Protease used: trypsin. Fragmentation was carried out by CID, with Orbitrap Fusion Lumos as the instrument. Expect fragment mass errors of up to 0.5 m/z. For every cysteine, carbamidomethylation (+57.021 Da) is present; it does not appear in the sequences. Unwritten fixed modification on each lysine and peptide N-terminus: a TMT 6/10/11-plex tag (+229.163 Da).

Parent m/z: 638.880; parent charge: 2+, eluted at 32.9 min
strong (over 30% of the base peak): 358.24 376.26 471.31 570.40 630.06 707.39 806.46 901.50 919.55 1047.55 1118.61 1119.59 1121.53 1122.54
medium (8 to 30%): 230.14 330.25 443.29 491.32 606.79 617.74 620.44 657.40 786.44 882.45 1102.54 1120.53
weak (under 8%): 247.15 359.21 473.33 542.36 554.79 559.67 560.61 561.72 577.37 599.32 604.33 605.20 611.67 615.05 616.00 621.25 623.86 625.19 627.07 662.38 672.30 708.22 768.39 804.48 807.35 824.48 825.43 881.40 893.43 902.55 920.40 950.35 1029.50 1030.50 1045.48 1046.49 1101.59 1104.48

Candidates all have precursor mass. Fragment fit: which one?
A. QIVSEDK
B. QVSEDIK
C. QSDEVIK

A = QIVSEDK.

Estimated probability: 0.99
Peaks accounted for:
y1	376.26
y2	491.32
y3	620.44
y4	707.39
y5	806.46
y6	919.55
b1	358.24
b2	471.31
b3	570.40
b4	657.40
b5	786.44
b6	901.50
y2-H2O	473.33
b5-H2O	768.39
a1	330.25
a2	443.29
a3	542.36
parent-H2O²⁺	630.06
y3 M+1	621.25
y4 M+1	708.22
y5 M+1	807.35
y6 M+1	920.40